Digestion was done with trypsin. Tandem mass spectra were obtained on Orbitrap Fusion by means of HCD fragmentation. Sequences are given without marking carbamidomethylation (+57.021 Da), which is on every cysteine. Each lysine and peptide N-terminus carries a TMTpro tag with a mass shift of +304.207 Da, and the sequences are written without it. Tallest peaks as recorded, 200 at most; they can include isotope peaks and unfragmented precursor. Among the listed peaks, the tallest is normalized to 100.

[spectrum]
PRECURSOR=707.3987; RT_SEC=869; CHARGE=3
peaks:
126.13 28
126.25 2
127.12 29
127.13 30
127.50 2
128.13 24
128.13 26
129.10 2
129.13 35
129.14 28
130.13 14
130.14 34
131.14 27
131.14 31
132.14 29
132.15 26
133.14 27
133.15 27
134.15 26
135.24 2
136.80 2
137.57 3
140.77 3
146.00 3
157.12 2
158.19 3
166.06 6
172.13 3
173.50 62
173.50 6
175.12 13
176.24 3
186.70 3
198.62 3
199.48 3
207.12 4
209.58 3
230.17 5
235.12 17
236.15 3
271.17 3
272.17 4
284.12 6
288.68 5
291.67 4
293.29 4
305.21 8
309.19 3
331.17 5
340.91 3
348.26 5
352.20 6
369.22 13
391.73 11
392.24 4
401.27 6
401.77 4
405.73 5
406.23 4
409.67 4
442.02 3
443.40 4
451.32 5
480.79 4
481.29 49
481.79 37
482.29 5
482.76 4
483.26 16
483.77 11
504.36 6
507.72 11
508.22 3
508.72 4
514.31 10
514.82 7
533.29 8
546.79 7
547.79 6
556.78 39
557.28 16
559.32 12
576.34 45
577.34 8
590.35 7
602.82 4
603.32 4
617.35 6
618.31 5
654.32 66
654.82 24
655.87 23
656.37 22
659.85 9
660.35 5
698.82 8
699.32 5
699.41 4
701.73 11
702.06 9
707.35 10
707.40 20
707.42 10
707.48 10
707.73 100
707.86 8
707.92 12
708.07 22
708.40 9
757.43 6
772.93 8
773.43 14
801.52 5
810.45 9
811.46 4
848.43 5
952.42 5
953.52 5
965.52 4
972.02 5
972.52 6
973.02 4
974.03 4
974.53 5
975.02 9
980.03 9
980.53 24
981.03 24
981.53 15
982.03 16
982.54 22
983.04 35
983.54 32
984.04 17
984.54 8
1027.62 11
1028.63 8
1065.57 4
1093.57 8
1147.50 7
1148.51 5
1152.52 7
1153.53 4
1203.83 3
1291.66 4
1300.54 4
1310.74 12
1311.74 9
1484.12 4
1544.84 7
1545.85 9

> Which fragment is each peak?
* 175.12 = y1 +R
* 272.17 = y2 +P
* 369.22 = y3 +P
* 801.52 = y4 +K
* 401.27 = y4++
* 1027.62 = y6 +PE
* 514.31 = y6++
* 1310.74 = y9 +PGE
* 655.87 = y9++
* 1544.84 = y11 +PH
* 772.93 = y11++
* 576.34 = b2 +RD
* 288.68 = b2++
* 810.45 = b4 +PH
* 405.73 = b4++
* 482.76 = b6++ +PG
* 1093.57 = b7 +E
* 352.20 = y3-NH3
* 559.32 = b2-NH3
* 1065.57 = a7
* 701.73 = prec-NH3+++
* 707.40 = prec+++
* 284.12 = internal-PGE
* 305.21 = tag ion
* 126.13 = reporter
* 127.12 = reporter
* 127.13 = reporter
* 128.13 = reporter
* 128.13 = reporter
* 129.13 = reporter
* 129.14 = reporter
* 130.13 = reporter
* 130.14 = reporter
* 131.14 = reporter
* 131.14 = reporter
* 132.14 = reporter
* 132.15 = reporter
* 133.14 = reporter
* 133.15 = reporter
* 134.15 = reporter
* 401.77 = y4++ 13C
* 406.23 = b4++ 13C
* 514.82 = y6++ 13C
* 577.34 = b2 13C
* 656.37 = y9++ 13C
* 702.06 = prec-NH3+++ 13C
* 773.43 = y11++ 13C
* 811.46 = b4 13C
* 1028.63 = y6 13C
* 1311.74 = y9 13C
* 1545.85 = y11 13C

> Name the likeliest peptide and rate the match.
RDPHPGEPEKPPR
Match probability: 99%

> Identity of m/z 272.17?
At m/z 272.17 the ion is y2, which denotes the last 2 residues (PR), charge 1+.

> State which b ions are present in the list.
b2, b4, b6 and b7.